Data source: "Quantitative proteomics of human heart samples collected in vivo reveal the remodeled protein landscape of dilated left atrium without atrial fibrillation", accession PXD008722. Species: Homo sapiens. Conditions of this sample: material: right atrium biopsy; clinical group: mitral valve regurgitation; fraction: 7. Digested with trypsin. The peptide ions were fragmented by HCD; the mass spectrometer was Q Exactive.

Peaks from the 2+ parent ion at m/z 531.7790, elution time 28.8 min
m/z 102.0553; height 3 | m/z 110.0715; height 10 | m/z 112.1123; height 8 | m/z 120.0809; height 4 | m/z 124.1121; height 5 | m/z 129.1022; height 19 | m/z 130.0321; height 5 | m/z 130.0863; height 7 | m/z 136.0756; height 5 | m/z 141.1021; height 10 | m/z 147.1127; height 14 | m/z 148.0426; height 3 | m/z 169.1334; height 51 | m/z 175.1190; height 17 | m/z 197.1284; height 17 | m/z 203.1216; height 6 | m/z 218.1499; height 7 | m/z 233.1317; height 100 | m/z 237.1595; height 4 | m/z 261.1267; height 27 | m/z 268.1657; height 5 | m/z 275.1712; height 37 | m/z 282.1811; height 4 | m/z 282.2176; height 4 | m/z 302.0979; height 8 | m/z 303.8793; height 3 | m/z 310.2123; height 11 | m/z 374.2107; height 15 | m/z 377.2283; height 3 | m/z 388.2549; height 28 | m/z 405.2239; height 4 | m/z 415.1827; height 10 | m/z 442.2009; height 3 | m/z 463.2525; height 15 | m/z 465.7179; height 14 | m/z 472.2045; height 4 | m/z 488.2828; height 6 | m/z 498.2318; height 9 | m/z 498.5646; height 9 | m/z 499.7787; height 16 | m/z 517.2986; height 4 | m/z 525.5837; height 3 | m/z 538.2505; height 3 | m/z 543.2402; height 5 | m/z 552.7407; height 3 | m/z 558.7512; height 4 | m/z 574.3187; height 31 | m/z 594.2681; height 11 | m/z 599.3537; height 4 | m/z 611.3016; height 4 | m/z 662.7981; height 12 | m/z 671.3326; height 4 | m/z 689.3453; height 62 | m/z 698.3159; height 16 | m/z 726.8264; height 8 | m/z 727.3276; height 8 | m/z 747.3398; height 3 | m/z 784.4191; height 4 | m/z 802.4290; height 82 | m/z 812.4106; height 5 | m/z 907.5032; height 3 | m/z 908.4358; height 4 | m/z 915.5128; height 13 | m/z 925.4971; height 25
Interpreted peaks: 147.1127 is y1, 218.1499 is y2, 275.1712 is y3, 388.2549 is y4, 517.2986 is y5, 574.3187 is y6, 689.3453 is y7, 802.4290 is y8, 915.5128 is y9, 261.1267 is b2, 374.2107 is b3, 129.1022 is y1-H2O, 130.0863 is y1-NH3, 671.3326 is y7-H2O, 784.4191 is y8-H2O, 197.1284 is b2-CH4SO, 310.2123 is b3-CH4SO, 611.3016 is b6-CH4SO, 233.1317 is a2, 499.7787 is precursor-CH4SO 2+, 302.0979 is DGE internal, 415.1827 is LDGE internal, 102.0553 is immonium E
Interpretation: M[Oxidation]LLDGEIGAK [confident, 99%]
Modified residues: oxidation on M1
Elemental formula: C45H79N11O16S
Theoretical neutral mass: 1061.5427 Da
Error: +0.7 ppm
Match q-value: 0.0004
Species: Homo sapiens
Neutral mass: 1061.543 Da
Order not shown by the fragments: none